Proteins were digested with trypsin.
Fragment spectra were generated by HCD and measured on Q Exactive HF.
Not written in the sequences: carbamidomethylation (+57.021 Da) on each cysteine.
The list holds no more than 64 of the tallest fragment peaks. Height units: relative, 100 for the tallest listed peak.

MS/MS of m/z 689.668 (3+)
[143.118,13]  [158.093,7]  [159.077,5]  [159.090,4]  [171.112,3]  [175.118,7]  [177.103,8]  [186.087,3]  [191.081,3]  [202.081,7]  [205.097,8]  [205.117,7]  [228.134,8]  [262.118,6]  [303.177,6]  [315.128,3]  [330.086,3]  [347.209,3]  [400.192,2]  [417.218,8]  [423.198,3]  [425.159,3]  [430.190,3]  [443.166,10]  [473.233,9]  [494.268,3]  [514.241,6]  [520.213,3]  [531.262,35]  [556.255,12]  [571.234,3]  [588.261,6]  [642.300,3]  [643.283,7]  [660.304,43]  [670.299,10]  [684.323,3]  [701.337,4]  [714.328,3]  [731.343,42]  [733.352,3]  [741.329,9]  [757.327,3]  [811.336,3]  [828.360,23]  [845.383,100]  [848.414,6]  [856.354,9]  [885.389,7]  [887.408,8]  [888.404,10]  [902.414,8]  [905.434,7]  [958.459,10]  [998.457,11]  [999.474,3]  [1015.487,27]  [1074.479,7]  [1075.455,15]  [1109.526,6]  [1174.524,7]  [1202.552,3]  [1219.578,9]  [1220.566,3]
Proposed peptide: ASSNLDLFGFGINAENNQR (99%)
Modifications: none; Chemical formula: C88H135N27O31; Monoisotopic mass: 2065.9817 Da; Matched intensity: 76%; Backbone bonds with an ion: 15 of 18; Observed mass: 2065.982 Da; Residues whose order the peaks leave open: A1-S2, S3-L5
Marked peaks:
y7: 845.383
y5: 660.304
y6: 731.343
y4: 531.262
y9: 1015.487
y7-17: 828.360
internal GI-28: 143.118
y9-17: 998.457
y8: 958.459
b9-17: 888.404
b5: 473.233
y11: 1219.578
internal FG: 205.097
y3: 417.218
internal NL: 228.134
internal FG-28: 177.103
y5-17: 643.283
b9: 905.434
internal SN: 202.081
y1: 175.118
y1-17: 158.093
y2: 303.177
internal GFG: 262.118
b6: 588.261
b11: 1109.526
y4-17: 514.241
b8: 848.414
b2: 159.077
b7: 701.337
b6-17: 571.234
y5-18: 642.300
y7^2: 423.198
internal GI: 171.112
y11-17: 1202.552
b7-17: 684.323
internal NA: 186.087
internal SNLD: 430.190
internal NAE: 315.128
y3-17: 400.192